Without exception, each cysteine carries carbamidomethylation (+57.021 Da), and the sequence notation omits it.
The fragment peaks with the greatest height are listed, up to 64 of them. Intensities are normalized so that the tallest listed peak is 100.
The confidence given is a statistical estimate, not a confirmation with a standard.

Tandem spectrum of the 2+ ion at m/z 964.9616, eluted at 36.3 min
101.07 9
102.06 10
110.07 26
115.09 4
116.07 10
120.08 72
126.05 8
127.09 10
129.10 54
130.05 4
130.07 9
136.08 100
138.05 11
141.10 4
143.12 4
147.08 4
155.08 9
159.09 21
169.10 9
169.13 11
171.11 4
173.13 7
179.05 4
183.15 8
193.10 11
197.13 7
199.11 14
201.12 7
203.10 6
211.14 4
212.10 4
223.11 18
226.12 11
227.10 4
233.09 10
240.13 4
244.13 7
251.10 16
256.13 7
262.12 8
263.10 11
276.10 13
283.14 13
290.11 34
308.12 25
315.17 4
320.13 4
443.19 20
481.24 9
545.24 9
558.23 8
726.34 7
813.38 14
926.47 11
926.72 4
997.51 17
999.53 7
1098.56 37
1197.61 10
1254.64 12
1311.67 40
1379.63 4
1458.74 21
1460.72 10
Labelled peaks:
* 101.07 = Q immonium
* 102.06 = E immonium
* 120.08 = F immonium
* 136.08 = Y immonium
* 173.13 = internal-VT-CO
* 201.12 = internal-VT
* 223.11 = a2
* 233.09 = b2-H2O
* 251.10 = b2
* 262.12 = internal-FGG
* 290.11 = b3-H2O
* 308.12 = b3
* 315.17 = internal-GGVT
* 813.38 = y6
* 926.47 = y7
* 997.51 = y8
* 1098.56 = y9
* 1197.61 = y10
* 1254.64 = y11
* 1311.67 = y12
* 1458.74 = y13
Proposed peptide: YSGYFGGVTALSREQFF (confident)
PTMs: none | Mass error: -0.9 ppm | Share of listed intensity explained: 54% | Measured neutral mass: 1927.909 Da

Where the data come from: The sample analysed here came from Homo sapiens. Conditions of this sample: strain: EBV-transformed B-lymphoblastoid cell line; material: cells; medium: RPMI with 10% fetal calf serum; extract: HLA-DQ bound peptides, anti-DQ affinity purification and acid elution; method: nano-LC C18, Q Exactive data-dependent acquisition, positive mode. Note that fragmentation was by HCD.